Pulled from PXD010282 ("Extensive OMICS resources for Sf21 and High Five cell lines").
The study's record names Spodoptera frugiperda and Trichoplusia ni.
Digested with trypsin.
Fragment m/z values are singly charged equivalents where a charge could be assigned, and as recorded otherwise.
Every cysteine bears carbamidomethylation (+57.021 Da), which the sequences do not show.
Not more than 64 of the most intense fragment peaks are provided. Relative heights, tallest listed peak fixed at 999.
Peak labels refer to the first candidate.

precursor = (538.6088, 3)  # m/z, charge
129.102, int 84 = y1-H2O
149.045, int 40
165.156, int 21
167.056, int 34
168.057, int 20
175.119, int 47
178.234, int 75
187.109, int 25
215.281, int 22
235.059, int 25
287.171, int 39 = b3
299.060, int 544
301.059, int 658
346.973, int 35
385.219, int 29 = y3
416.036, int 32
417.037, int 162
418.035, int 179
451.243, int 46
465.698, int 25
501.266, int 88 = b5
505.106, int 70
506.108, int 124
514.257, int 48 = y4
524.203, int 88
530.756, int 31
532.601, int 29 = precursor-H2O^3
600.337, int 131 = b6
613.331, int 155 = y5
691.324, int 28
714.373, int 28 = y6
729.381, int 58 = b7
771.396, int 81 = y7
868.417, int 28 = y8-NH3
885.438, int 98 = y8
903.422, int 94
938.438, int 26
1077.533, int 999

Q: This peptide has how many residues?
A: It has 15 residues.

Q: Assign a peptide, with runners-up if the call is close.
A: TGKVDVENGTVEHTK
Match confidence: 99%

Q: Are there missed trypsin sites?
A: 1 missed, following K3.

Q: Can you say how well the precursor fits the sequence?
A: The calculated m/z is 538.6092, so the error is -0.7 ppm.